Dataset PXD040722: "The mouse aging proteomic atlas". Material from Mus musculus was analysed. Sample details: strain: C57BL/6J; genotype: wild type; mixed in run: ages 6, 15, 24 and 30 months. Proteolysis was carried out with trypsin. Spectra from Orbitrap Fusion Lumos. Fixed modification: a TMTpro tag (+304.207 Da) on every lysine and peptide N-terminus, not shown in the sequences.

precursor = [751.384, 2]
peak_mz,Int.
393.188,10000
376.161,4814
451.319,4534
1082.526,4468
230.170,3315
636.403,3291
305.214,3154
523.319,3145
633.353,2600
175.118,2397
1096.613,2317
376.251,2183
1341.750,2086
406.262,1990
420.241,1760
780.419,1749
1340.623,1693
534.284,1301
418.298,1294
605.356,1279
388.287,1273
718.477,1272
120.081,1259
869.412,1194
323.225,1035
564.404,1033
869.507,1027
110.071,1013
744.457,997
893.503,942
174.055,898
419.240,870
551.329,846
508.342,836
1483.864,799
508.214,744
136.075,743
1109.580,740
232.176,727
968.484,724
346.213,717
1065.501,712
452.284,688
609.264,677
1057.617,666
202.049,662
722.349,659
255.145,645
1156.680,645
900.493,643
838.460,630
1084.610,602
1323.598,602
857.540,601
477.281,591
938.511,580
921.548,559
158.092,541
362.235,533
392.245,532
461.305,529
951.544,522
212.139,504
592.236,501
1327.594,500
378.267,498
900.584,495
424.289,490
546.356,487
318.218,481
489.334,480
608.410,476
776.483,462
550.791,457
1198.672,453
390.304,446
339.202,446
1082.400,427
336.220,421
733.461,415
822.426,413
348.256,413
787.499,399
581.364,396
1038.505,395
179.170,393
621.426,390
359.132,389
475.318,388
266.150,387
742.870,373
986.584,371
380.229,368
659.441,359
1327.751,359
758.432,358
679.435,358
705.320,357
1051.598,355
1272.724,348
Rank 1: DNVFLTDW(diox)R, high
Theoretical neutral mass: 1500.7533 Da; Share of listed intensity explained: 40%; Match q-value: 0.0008; Protein: Low-density lipoprotein receptor-related protein 2 (Lrp2, A2ARV4); Protein positions: 923-931; Species: Mus musculus; Precursor neutral mass: 1500.753 Da
Fragment assignments: 120.081 (imm F), 158.092 (y1-NH3+), 175.118 (y1+), 305.214 (whole tag), 376.161 (y2-NH3+), 392.245 (a1+), 393.188 (y2+), 420.241 (b1+), 508.214 (y3+), 534.284 (b2+), 592.236 (y4-NH3+), 605.356 (a3+), 609.264 (y4+), 633.353 (b3+), 705.320 (y5-NH3+), 722.349 (y5+), 742.870 (p-NH3++), 780.419 (b4+), 869.412 (y6+), 893.503 (b5+), 968.484 (y7+), 1065.501 (y8-NH3+), 1082.526 (y8+), 1109.580 (b7+)